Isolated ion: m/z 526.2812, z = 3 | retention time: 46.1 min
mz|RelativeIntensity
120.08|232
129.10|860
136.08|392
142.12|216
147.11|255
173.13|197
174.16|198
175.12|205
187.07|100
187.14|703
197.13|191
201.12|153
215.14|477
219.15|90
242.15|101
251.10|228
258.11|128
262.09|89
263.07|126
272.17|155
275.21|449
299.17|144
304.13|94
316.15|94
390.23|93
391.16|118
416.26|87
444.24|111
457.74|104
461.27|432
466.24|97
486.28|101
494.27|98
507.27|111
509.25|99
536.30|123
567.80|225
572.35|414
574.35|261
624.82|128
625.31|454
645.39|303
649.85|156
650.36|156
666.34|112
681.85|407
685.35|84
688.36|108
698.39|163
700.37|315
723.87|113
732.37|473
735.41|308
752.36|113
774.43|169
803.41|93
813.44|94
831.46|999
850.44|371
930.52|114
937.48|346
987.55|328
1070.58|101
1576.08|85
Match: ITLN[Deamidated]M[Oxidation]GVGEAIADKK [98%]
Molecular formula: C67H117N17O24S | Theoretical neutral mass: 1575.8178 Da | Precursor error: +2.5 ppm | Matched intensity: 60% | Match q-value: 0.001 | Stretches of unproven order: none
Fragment ions: 831.46 (y8+), 129.10 (y1-H2O+), 187.14 (a2+), 215.14 (b2+), 732.37 (y14++), 625.31 (y12++), 275.21 (y2+), 461.27 (y4+), 681.85 (y13++), 987.55 (y10+), 700.37 (y14-CH4SO++), 645.39 (y6+), 574.35 (y5+), 147.11 (y1+), 567.80 (y11++), 197.13 (b2-H2O+), 774.43 (y7+), 649.85 (y13-CH4SO++), 650.36 (y13-CH4SO++ isotope), 258.11 (GEA internal), 263.07 (N[Deamidated]M[Oxidation] internal), 930.52 (y9+), 444.24 (y4-NH3+), 1070.58 (y11-CH4SO+), 187.07 (GE internal), 494.27 (y10++), 304.13 (M[Oxidation]GV internal), 813.44 (y8-H2O+), 390.23 (y3+)

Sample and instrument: The proteins were cleaved with trypsin. Acquisition instrument: Q Exactive HF.